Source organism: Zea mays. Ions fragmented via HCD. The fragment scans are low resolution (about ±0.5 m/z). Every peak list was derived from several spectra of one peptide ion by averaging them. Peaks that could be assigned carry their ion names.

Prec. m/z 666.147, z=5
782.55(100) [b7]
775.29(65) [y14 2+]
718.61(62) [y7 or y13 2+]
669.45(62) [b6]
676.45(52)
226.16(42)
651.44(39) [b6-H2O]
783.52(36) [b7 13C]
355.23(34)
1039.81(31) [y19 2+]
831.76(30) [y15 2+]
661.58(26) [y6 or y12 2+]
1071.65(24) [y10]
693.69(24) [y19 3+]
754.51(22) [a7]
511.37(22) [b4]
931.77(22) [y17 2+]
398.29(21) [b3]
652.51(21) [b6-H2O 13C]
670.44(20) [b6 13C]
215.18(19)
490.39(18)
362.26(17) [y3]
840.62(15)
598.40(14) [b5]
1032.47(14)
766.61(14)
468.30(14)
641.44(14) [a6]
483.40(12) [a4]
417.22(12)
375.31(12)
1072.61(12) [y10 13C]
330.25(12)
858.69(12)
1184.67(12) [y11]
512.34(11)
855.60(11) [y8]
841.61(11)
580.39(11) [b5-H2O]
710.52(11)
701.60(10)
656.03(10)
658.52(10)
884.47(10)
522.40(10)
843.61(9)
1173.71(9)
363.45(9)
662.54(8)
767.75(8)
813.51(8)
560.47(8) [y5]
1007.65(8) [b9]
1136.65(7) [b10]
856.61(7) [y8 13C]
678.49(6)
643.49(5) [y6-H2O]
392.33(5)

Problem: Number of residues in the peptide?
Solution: Residues: 30.

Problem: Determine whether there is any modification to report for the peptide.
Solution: Yes, the following: oxidation on M1.

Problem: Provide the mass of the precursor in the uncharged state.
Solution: Applying (m/z − 1.00728) × 5 yields 3325.699 Da.

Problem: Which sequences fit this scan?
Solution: M[Oxidation]IHISALPQEISEEAILNHLSEHGTVVNTK [99%]